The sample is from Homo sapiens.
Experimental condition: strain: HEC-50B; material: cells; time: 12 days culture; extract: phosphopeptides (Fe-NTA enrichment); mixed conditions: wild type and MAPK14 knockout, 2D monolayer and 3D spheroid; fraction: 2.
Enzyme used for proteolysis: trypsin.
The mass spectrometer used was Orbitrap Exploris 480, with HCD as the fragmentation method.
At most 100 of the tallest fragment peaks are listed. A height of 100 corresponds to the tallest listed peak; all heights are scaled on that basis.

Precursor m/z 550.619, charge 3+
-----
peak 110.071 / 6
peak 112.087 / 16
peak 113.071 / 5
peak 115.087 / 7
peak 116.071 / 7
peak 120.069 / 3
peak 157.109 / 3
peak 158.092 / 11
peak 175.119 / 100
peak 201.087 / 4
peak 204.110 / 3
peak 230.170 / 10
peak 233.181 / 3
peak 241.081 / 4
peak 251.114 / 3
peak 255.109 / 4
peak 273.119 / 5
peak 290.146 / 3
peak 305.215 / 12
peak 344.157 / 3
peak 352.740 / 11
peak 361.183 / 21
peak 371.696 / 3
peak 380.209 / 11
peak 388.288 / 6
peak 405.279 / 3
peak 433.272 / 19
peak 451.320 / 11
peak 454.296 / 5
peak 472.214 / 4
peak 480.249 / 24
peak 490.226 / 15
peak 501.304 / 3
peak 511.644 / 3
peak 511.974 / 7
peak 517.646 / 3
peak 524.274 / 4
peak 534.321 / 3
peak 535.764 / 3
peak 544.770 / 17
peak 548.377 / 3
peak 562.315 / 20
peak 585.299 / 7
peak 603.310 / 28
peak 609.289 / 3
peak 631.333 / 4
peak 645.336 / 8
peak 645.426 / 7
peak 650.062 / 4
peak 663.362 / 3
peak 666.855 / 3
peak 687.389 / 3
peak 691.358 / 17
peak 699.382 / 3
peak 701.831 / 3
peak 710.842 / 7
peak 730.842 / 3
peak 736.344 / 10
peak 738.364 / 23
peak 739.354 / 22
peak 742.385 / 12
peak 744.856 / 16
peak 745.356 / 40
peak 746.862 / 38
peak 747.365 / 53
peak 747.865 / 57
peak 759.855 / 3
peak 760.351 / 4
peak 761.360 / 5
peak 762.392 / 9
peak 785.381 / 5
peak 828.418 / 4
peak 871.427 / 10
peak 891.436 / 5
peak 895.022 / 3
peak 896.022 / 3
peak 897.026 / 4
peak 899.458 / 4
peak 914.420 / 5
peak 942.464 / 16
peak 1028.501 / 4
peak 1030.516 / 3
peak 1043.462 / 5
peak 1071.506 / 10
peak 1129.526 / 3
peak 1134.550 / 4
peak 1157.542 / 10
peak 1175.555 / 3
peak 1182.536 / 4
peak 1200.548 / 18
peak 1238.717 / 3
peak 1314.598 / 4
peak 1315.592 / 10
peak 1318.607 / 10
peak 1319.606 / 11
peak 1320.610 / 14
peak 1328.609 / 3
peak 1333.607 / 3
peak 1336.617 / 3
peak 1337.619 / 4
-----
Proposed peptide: [TMTpro]-QEEAERLEADR - very high
Chemical formula: C61[13C]7H113N19[15N]2O26; Backbone bonds with an ion: 10 of 10; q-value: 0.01; Protein: Ezrin (EZR, P15311); Location: 383-393; Protein's organism: Homo sapiens; Neutral mass: 1648.835 Da; Stretches of unproven order: none
Fragment assignments: y1 (175.119); y2 (290.146); y3 (361.183); y4 (490.226); y5 (603.310); y6²⁺ (380.209); y8²⁺ (480.249); y9²⁺ (544.770); y10²⁺ (609.289); b1 (433.272); b2 (562.315); b3 (691.358); b4 (762.392); b5 (891.436); b6²⁺ (524.274); b8²⁺ (645.336); b10²⁺ (738.364); y1-H2O (157.109); y1-NH3 (158.092); y2-NH3 (273.119); y3-NH3 (344.157); y4-H2O (472.214); y5-H2O (585.299); y6-NH3 (742.385); y6-NH3²⁺ (371.696); y7-NH3 (871.427); y8-NH3 (942.464); y9-NH3 (1071.506); y9-H2O²⁺ (535.764); y10-NH3 (1200.548); b6-NH3 (1030.516); a1 (405.279); a2 (534.321); a3 (663.362); internal-EA (201.087); imm(R-NH3) (112.087); tag ion (305.215)